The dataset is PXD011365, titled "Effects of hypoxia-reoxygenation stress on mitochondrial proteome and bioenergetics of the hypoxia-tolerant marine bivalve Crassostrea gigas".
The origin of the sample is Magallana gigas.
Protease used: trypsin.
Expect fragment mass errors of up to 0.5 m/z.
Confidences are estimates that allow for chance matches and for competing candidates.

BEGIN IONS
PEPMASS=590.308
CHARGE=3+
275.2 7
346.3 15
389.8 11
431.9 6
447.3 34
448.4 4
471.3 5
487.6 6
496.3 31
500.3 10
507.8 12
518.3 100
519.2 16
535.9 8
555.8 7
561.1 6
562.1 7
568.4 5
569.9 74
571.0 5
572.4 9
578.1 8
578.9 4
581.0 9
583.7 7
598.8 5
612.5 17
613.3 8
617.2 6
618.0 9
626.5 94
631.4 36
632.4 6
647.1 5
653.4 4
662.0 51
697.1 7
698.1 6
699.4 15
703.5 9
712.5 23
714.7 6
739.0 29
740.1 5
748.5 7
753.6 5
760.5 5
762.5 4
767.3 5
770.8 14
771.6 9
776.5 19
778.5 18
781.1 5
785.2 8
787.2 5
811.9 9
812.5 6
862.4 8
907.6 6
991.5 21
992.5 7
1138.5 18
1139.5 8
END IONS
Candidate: DLNKEVYEFLATAGAK (confidence 99%)
PTMs: none; Molecular formula: C80H125N19O26; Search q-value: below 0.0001; Neutral mass: 1767.902 Da
Assigned peaks: y3 at 275.2, y4 at 346.3, y5 at 447.3, y6 at 518.3, y7 at 631.4, y8 at 778.5, y8++ at 389.8, y9 at 907.6, y10++ at 535.9, y14++ at 770.8, b4 at 471.3, b6 at 699.4, b7 at 862.4, b8 at 991.5, b8++ at 496.3, b9 at 1138.5, b9++ at 569.9, b10++ at 626.5, b11++ at 662.0, b12++ at 712.5, b14++ at 776.5, b15++ at 811.9, y6-H2O at 500.3, y8-H2O at 760.5, b12-H2O++ at 703.5, b13-H2O++ at 739.0, y5 iso1 at 448.4, y6 iso1 at 519.2, y7 iso1 at 632.4, b8 iso1 at 992.5, b9 iso1 at 1139.5